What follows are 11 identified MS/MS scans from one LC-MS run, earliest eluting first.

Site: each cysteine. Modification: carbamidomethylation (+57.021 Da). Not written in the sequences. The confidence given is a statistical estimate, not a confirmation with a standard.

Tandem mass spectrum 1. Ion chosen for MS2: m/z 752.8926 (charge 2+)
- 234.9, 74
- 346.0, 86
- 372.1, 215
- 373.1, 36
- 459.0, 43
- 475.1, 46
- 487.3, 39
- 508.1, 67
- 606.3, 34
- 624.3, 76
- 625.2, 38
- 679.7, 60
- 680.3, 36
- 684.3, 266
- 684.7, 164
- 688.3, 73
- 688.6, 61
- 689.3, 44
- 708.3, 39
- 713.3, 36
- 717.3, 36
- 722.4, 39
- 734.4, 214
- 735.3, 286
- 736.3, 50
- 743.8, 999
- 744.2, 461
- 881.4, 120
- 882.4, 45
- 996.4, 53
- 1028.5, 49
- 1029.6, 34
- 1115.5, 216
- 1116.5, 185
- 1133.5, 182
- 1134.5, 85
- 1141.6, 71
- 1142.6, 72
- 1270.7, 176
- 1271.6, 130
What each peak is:
234.9  b2+
346.0  b3-H2O+
372.1  y3+
373.1  y3+ iso1
459.0  b4-H2O+
487.3  y4+
606.3  b5-H2O+
624.3  b5+
625.2  b5+ iso1
684.3  y12++
713.3  y6+
743.8  precursor-H2O++
881.4  y8+
882.4  y8+ iso1
1028.5  y9+
1029.6  y9+ iso1
1115.5  b10-H2O+
1116.5  b10-H2O+ iso1
1133.5  b10+
1134.5  b10+ iso1
1141.6  y10+
1270.7  y11+
1271.6  y11+ iso1
Interpretation: HPELFPAPEDPKK
Confidence: 99%
Observed mass: 1503.771 Da

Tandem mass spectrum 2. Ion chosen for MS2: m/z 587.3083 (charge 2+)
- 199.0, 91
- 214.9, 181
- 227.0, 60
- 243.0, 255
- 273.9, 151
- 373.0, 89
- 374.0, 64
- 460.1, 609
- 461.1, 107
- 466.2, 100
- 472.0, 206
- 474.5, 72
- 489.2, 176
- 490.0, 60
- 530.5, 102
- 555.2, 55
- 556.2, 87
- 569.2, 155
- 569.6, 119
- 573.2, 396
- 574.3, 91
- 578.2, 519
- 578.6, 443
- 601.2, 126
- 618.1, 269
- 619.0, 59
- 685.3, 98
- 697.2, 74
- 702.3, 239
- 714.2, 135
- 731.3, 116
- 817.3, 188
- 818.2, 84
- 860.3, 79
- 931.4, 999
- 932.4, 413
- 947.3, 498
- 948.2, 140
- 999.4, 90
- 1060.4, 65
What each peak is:
214.9  a2+
243.0  b2+
273.9  y2+
373.0  y3+
460.1  y4+
461.1  y4+ iso1
466.2  y8++
472.0  b4+
530.5  y9++
555.2  y5-H2O+
556.2  y5-NH3+
573.2  y5+
574.3  y5+ iso1
578.2  precursor-H2O++
601.2  b5+
685.3  y6-NH3+
697.2  b6-NH3+
702.3  y6+
714.2  b6+
817.3  y7+
818.2  y7+ iso1
931.4  y8+
932.4  y8+ iso1
999.4  b9+
1060.4  y9+
Interpretation: LENDEISVVR
Confidence: 99%
Observed mass: 1172.602 Da

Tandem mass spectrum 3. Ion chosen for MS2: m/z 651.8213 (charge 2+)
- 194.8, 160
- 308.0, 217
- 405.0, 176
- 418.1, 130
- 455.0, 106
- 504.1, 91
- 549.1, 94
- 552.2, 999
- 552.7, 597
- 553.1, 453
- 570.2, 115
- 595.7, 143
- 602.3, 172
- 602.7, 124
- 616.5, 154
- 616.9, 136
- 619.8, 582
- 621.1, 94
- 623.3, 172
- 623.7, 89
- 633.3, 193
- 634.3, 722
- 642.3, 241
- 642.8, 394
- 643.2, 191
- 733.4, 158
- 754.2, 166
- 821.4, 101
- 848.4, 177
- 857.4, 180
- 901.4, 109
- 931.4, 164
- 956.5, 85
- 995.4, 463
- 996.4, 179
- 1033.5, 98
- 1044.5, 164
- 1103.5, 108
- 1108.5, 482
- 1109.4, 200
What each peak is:
308.0  b3+
418.1  y4+
455.0  b4+
552.2  b5-H2O+
570.2  b5+
623.3  y11++
642.8  precursor-H2O++
733.4  y7+
848.4  y8+
956.5  b9+
995.4  y9+
996.4  y9+ iso1
1108.5  y10+
1109.4  y10+ iso1
Interpretation: GHIM(ox)DSVEASLK
Confidence: 98%
Observed mass: 1301.628 Da

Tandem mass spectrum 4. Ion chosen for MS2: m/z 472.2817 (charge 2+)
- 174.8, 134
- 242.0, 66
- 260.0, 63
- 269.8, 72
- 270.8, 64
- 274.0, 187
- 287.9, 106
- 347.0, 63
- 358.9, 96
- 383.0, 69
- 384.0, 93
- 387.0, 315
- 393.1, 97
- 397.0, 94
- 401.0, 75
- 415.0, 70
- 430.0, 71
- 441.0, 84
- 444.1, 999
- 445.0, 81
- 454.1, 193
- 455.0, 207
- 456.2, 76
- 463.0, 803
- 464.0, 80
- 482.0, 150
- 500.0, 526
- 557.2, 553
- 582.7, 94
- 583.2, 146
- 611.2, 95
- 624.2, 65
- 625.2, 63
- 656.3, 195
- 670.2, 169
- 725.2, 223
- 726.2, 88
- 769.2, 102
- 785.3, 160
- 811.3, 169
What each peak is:
174.8  y1+
260.0  a3+
269.8  b3-H2O+
274.0  y2+
287.9  b3+
387.0  b4+ or y3+
393.1  y7++
444.1  y4+
445.0  y4+ iso1
463.0  precursor-H2O++
482.0  b5-H2O+
500.0  b5+
557.2  y5+
656.3  y6+
670.2  b7+
769.2  b8+
785.3  y7+
Interpretation: GTEVLGLVR
Confidence: 99%
Observed mass: 942.549 Da

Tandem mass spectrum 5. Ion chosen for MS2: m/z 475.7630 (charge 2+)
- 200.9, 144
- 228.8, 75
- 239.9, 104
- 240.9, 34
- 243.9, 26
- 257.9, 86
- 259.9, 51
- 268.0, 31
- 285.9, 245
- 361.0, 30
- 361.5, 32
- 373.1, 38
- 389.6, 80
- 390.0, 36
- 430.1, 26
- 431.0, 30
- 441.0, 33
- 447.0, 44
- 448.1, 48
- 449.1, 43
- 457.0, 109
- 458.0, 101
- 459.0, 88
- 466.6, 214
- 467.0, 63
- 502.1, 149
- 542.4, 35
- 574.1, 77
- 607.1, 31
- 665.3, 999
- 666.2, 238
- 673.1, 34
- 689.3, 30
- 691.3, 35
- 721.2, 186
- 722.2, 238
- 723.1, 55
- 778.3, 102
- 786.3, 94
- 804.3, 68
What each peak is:
257.9  a3+
259.9  y2+
268.0  b3-H2O+
285.9  b3+
373.1  y3+
389.6  y6++
431.0  b4-H2O+
466.6  precursor-H2O++
502.1  y4+
665.3  y5+
666.2  y5+ iso1
673.1  b6-H2O+
691.3  b6+
778.3  y6+
786.3  b7-H2O+
804.3  b7+
Interpretation: DGLYELLK
Confidence: 99%
Observed mass: 949.511 Da

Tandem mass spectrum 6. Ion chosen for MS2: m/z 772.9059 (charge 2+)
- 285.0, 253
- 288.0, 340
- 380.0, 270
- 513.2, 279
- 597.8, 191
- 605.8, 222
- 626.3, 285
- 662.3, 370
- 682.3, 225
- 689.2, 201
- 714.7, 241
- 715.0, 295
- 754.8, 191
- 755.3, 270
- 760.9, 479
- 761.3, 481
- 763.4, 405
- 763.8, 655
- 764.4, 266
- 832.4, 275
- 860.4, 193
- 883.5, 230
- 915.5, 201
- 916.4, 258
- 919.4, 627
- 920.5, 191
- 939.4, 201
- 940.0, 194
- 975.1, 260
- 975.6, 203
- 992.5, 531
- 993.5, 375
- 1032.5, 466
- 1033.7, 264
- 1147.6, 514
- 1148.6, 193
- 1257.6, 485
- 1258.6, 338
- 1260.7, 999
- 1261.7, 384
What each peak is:
285.0  b2+
288.0  y2+
513.2  b4+
626.3  b5+
662.3  y6+
761.3  y7+
763.8  precursor-H2O++
832.4  y8+
883.5  b8+
919.4  y9+
920.5  y9+ iso1
1032.5  y10+
1033.7  y10+ iso1
1147.6  y11+
1148.6  y11+ iso1
1257.6  b12+
1258.6  b12+ iso1
1260.7  y12+
1261.7  y12+ iso1
Interpretation: HFLDLSAVTSADLR
Confidence: 99%
Observed mass: 1543.797 Da

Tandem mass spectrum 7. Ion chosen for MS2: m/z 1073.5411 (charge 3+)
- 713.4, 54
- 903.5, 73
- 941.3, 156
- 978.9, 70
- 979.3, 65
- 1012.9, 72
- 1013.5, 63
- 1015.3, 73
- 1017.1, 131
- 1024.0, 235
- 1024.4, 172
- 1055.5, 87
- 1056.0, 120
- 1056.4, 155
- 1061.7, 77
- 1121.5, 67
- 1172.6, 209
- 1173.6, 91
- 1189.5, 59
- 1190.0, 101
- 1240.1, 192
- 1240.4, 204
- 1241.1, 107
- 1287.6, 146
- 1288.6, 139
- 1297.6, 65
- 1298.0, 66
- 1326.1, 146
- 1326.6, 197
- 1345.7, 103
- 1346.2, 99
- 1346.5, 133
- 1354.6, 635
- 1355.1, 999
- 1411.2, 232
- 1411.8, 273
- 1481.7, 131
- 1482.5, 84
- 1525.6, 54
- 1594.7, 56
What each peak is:
903.5  y26+++
941.3  y27+++
978.9  y28+++
1012.9  y19++
1017.1  y29+++
1024.0  b20++
1055.5  y10-H2O+
1056.4  y10-NH3+
1121.5  y21++
1172.6  y11+
1173.6  y11+ iso1
1190.0  y22++
1240.4  y23++
1287.6  y12+
1288.6  y12+ iso1
1298.0  y24++
1326.6  y25++
1345.7  y26-H2O++
1355.1  y26++
1411.2  y27++
1481.7  y14+
1482.5  y14+ iso1
1525.6  b15+
1594.7  y15+
Interpretation: GINLLGGDTHTDVTMVLGHDVPNTGSTEVIR
Confidence: 90%
Observed mass: 3217.601 Da

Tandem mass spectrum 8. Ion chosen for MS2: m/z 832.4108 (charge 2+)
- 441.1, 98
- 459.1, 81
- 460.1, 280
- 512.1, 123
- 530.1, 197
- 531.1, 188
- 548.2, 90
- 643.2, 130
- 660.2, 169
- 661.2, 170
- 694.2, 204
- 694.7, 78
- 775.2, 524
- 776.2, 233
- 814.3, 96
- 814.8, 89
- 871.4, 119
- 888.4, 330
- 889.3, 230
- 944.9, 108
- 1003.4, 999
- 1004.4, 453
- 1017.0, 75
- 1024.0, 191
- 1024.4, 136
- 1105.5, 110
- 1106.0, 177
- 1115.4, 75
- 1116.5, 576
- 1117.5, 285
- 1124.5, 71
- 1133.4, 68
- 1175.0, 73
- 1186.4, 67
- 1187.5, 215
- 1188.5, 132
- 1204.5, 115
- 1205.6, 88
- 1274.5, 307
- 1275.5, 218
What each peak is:
459.1  b4-H2O+
460.1  y4+
530.1  b5-H2O+
548.2  b5+
643.2  b6-H2O+ or y6-NH3+
660.2  y6+
661.2  b6+
694.2  y13++
775.2  y7+
871.4  b8-H2O+
888.4  y8+
1003.4  y9+
1115.4  b10-H2O+
1116.5  y10+
1117.5  y10+ iso1
1133.4  b10+
1186.4  b11-H2O+
1187.5  y11+
1188.5  y11+ iso1
1204.5  b11+
1205.6  b11+ iso1
1274.5  y12+
1275.5  y12+ iso1
Interpretation: EFLSALDLDEAGLDR
Confidence: 99%
Observed mass: 1662.807 Da

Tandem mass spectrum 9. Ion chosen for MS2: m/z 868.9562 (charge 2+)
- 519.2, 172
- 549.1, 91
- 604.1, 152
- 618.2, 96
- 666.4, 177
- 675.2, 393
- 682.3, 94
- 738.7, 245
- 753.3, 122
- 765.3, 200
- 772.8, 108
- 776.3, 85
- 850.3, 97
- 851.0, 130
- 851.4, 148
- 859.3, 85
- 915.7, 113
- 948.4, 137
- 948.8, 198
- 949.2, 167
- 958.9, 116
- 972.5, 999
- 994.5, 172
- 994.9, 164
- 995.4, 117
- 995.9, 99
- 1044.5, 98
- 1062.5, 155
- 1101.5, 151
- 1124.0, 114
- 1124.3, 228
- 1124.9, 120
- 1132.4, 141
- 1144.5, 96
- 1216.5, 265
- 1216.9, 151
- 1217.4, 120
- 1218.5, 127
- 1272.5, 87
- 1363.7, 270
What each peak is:
519.2  y5+
618.2  y6+ or b5-H2O+
675.2  y7+
682.3  y13++
738.7  y14++
765.3  b6+
972.5  y10+
1044.5  b9-H2O+
1062.5  b9+
1101.5  y11+
1216.5  y12+
1218.5  b11+
1363.7  y13+
Interpretation: LFIFDEPTVGVDVGTK
Confidence: 99%
Observed mass: 1735.898 Da

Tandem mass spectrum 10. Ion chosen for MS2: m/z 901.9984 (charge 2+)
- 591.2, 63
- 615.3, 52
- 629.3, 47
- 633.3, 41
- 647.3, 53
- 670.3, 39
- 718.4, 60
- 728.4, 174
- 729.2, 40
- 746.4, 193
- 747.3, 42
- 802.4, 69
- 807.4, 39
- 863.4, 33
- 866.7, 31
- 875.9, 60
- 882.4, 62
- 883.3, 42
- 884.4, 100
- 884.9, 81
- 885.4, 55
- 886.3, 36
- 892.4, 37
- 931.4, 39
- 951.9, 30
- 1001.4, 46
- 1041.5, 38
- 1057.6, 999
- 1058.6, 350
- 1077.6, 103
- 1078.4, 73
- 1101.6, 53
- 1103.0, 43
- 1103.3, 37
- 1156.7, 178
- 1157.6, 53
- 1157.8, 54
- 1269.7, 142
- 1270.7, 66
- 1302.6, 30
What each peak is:
629.3  b6-H2O+
647.3  b6+
718.4  a7+
728.4  b7-H2O+ or y7-NH3+
746.4  b7+
747.3  b7+ iso1
802.4  y8+
1001.4  b10+
1057.6  y11+
1156.7  y12+
1157.6  y12+ iso1
1269.7  y13+
1270.7  y13+ iso1
Interpretation: MMTGILVPSAGTLSVLGR
Confidence: 90%
Observed mass: 1801.982 Da

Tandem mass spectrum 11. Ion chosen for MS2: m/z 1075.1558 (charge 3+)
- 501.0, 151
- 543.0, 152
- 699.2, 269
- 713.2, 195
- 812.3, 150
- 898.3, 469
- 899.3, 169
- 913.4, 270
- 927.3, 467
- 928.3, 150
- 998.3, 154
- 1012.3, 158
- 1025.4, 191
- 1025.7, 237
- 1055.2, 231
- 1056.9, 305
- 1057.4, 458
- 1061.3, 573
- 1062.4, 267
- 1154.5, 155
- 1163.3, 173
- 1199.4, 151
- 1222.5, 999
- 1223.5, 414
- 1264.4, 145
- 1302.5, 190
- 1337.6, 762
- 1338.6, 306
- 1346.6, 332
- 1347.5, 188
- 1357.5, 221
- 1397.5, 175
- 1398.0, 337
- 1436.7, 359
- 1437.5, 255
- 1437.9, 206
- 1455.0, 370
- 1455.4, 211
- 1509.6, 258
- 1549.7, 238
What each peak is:
543.0  y5+
699.2  y7+
898.3  y9+
899.3  y9+ iso1
998.3  y19++
1025.7  b18++
1055.2  y20++
1061.3  y10+
1062.4  y10+ iso1
1154.5  b20-H2O++
1163.3  b20++
1199.4  b21++
1302.5  y24++
1346.6  y13+
1347.5  y13+ iso1
1398.0  b25++
1455.0  b26++
1509.6  y14+
Interpretation: ENTEFSYGWNAQTGEYGDLYAQGVIDPAK
Confidence: 90%
Observed mass: 3222.446 Da

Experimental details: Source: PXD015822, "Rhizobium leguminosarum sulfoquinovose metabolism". Sample origin: Rhizobium cf. leguminosarum. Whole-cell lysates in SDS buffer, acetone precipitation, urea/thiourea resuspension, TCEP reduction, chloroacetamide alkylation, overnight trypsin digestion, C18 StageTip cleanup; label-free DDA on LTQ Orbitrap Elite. Cleavage enzyme: trypsin. Acquisition: CID on LTQ Orbitrap Elite. The fragment scans are low resolution (about ±0.5 m/z).